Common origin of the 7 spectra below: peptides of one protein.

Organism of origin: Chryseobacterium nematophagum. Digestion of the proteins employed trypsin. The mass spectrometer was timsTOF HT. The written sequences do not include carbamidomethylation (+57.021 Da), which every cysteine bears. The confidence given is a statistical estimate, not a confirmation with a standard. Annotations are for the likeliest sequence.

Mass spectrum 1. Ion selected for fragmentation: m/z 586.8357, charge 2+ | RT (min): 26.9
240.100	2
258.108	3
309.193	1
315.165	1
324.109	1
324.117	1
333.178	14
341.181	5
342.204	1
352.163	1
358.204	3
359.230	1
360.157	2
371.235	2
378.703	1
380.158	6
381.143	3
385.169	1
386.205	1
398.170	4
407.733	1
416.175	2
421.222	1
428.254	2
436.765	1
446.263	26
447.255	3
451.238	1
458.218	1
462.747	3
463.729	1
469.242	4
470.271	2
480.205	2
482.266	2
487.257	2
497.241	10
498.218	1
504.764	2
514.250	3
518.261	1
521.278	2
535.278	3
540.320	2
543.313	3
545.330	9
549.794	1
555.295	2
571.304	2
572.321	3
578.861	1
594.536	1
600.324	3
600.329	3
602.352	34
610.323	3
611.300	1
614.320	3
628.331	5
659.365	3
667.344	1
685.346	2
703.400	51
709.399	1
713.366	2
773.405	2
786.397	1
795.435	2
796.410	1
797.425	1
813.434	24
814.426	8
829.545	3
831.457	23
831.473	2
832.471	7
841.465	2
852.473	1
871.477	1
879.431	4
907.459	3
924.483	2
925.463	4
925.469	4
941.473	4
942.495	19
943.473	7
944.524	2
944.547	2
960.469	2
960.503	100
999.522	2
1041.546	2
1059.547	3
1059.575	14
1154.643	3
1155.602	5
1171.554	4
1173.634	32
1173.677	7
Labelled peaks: 333.178 (y3), 446.263 (y4), 545.330 (y5), 602.352 (y6), 703.400 (y7), 831.457 (y8), 960.503 (y9), 1059.575 (y10), 342.204 (b3), 571.304 (b5), 628.331 (b6), 315.165 (y3-H2O), 428.254 (y4-H2O), 814.426 (y8-NH3), 942.495 (y9-H2O), 943.473 (y9-NH3), 521.278 (y10-H2O++), 610.323 (b6-H2O), 611.300 (b6-NH3), 543.313 (a5), 240.100 (internal-EQ-H2O), 258.108 (internal-EQ), 386.205 (internal-QTGV), 416.175 (internal-EQTG)
Plausible peptides:
  LVEQTGVIGEK - 99%

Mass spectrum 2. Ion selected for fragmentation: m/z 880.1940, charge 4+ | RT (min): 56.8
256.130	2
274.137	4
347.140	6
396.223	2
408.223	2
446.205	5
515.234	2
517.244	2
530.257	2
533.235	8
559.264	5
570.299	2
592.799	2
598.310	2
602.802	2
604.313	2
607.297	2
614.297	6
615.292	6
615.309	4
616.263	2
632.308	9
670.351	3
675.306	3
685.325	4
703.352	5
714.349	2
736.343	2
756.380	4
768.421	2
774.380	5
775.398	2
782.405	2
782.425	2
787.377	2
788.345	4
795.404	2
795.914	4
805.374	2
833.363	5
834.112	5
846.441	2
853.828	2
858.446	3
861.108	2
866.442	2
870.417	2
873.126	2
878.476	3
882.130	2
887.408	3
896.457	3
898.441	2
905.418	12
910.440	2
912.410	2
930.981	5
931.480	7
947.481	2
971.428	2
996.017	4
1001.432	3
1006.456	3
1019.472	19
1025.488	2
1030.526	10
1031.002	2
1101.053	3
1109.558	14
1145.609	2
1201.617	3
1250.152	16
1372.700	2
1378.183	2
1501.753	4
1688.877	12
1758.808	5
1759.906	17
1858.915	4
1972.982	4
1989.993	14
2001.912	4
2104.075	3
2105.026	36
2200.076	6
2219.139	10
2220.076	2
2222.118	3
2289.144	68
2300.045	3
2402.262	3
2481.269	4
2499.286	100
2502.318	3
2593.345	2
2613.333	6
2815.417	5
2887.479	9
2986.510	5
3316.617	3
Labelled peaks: 795.404 (y13++), 1688.877 (y14), 1759.906 (y15), 930.981 (y16++), 1989.993 (y17), 2105.026 (y18), 1109.558 (y19++), 2289.144 (y20), 2402.262 (y21), 1201.617 (y21++), 2499.286 (y22), 1250.152 (y22++), 2613.333 (y23), 1372.700 (y24++), 2815.417 (y25), 274.137 (b3), 533.235 (b5), 632.308 (b6), 703.352 (b7), 774.380 (b8), 905.418 (b9), 1019.472 (b10), 1972.982 (y17-NH3), 2200.076 (y19-H2O), 1101.053 (y19-NH3++), 2481.269 (y22-H2O), 256.130 (b3-H2O), 515.234 (b5-H2O), 614.297 (b6-H2O), 615.292 (b6-NH3), 685.325 (b7-H2O), 756.380 (b8-H2O), 887.408 (b9-H2O), 604.313 (a6), 347.140 (internal-SMQ), 396.223 (internal-NPIA), 446.205 (internal-VSMQ), 931.480 (y16++ isotope)
Plausible peptides:
  SVSMQVAAMNPIALDETAVSQETIDKELEIER - 99%

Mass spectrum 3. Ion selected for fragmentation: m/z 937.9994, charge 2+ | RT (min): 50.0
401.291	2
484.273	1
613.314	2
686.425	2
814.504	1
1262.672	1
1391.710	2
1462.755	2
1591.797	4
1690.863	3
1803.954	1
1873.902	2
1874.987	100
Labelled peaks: 401.291 (y3), 686.425 (y6), 814.504 (y7), 1262.672 (y11), 1391.710 (y12), 1462.755 (y13), 1591.797 (y14), 1690.863 (y15), 1803.954 (y16), 484.273 (b5), 613.314 (b6), 1874.987 (precursor)
Plausible peptides:
  ALVEAEGDFEKAVDILR - 99%

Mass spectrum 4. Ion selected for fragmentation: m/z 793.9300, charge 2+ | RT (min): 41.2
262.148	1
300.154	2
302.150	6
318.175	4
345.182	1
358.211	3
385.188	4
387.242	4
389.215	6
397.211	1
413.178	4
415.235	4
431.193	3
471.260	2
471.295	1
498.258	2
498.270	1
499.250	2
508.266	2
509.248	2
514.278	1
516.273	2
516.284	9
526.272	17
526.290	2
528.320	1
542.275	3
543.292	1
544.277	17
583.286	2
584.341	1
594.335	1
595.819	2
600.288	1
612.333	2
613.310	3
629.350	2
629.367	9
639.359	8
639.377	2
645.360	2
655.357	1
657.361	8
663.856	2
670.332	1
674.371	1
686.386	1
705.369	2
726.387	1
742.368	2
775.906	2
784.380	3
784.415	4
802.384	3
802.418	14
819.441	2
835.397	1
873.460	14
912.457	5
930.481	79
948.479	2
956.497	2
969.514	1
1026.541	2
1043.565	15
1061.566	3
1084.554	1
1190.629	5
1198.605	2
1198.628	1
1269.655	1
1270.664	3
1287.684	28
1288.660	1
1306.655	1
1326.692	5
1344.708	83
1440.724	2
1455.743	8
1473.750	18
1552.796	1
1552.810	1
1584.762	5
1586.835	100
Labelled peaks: 318.175 (y3), 389.215 (y4), 526.272 (y5), 639.359 (y6), 802.418 (y7), 873.460 (y8), 930.481 (y9), 1043.565 (y10), 1190.629 (y11), 595.819 (y11++), 1287.684 (y12), 1344.708 (y13), 1473.750 (y14), 300.154 (b3), 397.211 (b4), 544.277 (b5), 657.361 (b6), 948.479 (b9), 1061.566 (b10), 1198.628 (b11), 1269.655 (b12), 1326.692 (b13), 1440.724 (b14), 509.248 (y5-NH3), 1026.541 (y10-NH3), 1270.664 (y12-NH3), 1455.743 (y14-H2O), 516.284 (a5), 629.367 (a6), 1586.835 (precursor), 302.150 (internal-GPF), 358.211 (internal-PFL), 415.235 (internal-GPFL), 431.193 (internal-EGPF)
Plausible peptides:
  IEGPFLGAYIHAGNK - 90%

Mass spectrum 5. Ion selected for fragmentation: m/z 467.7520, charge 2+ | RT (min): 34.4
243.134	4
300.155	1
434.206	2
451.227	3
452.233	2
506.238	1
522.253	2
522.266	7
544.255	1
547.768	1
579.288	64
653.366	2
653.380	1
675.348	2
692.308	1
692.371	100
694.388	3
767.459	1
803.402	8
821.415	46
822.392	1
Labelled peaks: 451.227 (y3), 522.266 (y4), 579.288 (y5), 692.371 (y6), 821.415 (y7), 243.134 (b2), 434.206 (y3-NH3), 675.348 (y6-NH3), 803.402 (y7-H2O), 300.155 (internal-EIG)
Plausible peptides:
  IEIGAFER - 99%

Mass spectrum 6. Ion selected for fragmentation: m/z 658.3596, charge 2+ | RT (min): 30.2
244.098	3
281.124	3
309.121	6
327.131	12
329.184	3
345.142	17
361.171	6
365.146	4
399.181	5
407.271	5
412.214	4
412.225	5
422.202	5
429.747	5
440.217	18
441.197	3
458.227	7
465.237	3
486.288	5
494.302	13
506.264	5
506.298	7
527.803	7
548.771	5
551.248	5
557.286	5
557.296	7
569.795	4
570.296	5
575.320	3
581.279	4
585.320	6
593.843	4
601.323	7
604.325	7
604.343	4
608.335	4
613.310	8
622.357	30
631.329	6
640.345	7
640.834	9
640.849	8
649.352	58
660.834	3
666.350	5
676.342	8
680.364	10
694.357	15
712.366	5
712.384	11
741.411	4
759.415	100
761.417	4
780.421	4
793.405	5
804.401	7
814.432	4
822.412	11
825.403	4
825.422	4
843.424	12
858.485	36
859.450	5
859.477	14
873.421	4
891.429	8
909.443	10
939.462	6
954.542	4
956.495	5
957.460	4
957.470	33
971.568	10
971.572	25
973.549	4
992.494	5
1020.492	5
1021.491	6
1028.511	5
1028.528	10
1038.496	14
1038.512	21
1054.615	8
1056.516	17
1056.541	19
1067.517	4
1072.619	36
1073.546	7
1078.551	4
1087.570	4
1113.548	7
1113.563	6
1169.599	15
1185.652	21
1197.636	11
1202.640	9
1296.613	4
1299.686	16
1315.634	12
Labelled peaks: 407.271 (y3), 494.302 (y4), 622.357 (y5), 759.415 (y6), 858.485 (y7), 429.747 (y7++), 971.568 (y8), 486.288 (y8++), 1072.619 (y9), 345.142 (b3), 458.227 (b4), 557.296 (b5), 694.357 (b6), 822.412 (b7), 909.443 (b8), 1056.516 (b9), 1169.599 (b10), 604.343 (y5-H2O), 741.411 (y6-H2O), 954.542 (y8-NH3), 1054.615 (y9-H2O), 527.803 (y9-H2O++), 585.320 (y10-NH3++), 327.131 (b3-H2O), 440.217 (b4-H2O), 441.197 (b4-NH3), 676.342 (b6-H2O), 804.401 (b7-H2O), 891.429 (b8-H2O), 1038.496 (b9-H2O), 649.352 (precursor-H2O++), 329.184 (internal-NTL)
Plausible peptides:
  ENTLVHQSFIK - 99%

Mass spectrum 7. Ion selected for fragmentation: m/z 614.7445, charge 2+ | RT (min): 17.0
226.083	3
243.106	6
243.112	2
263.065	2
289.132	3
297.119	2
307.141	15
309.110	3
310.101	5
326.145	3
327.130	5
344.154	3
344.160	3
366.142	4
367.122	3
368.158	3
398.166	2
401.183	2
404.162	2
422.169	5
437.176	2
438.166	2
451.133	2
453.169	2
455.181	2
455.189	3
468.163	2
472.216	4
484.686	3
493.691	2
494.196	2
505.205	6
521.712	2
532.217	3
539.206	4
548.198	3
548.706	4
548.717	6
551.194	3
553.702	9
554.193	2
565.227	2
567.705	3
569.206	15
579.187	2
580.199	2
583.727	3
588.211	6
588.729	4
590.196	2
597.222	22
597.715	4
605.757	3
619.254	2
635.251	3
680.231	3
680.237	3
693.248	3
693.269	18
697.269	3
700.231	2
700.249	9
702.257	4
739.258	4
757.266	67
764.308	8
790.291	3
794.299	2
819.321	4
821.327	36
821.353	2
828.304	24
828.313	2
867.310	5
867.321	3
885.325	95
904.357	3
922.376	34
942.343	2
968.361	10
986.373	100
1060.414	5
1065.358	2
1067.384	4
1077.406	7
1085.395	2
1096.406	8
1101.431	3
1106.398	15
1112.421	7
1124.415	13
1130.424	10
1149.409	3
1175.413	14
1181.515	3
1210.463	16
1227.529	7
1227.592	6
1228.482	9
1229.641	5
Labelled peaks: 307.141 (y2), 422.169 (y3), 569.206 (y4), 700.249 (y5), 757.266 (y6), 828.304 (y7), 885.325 (y8), 986.373 (y9), 493.691 (y9++), 243.106 (b2), 344.154 (b3), 401.183 (b4), 472.216 (b5), 289.132 (y2-H2O), 404.162 (y3-H2O), 505.205 (y4-CH4SO), 551.194 (y4-H2O), 693.269 (y6-CH4SO), 739.258 (y6-H2O), 764.308 (y7-CH4SO), 821.327 (y8-CH4SO), 867.321 (y8-H2O), 922.376 (y9-CH4SO), 968.361 (y9-H2O), 484.686 (y9-H2O++), 1096.406 (y10-H2O), 548.717 (y10-H2O++), 226.083 (b2-NH3), 326.145 (b3-H2O), 327.130 (b3-NH3), 455.189 (b5-NH3), 790.291 (b8-NH3), 1065.358 (b10-NH3), 451.133 (internal-GMM(ox)D), 494.196 (y9++ isotope)
Plausible peptides:
  NQTGAGMM(ox)DCK - 98%

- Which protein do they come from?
  Elongation factor Ts (tsf, A0A3M7L7Q4).

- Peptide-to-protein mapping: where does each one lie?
  NQTGAGMMDCK (14-24), ALVEAEGDFEKAVDILR (26-42), LVEQTGVIGEK (125-135), IEIGAFER (136-143), IEGPFLGAYIHAGNK (144-158), SVSMQVAAMNPIALDETAVSQETIDKELEIER (178-209), ENTLVHQSFIK (236-246).

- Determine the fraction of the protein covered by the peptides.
  Together they cover 105 out of 273 residues (38%).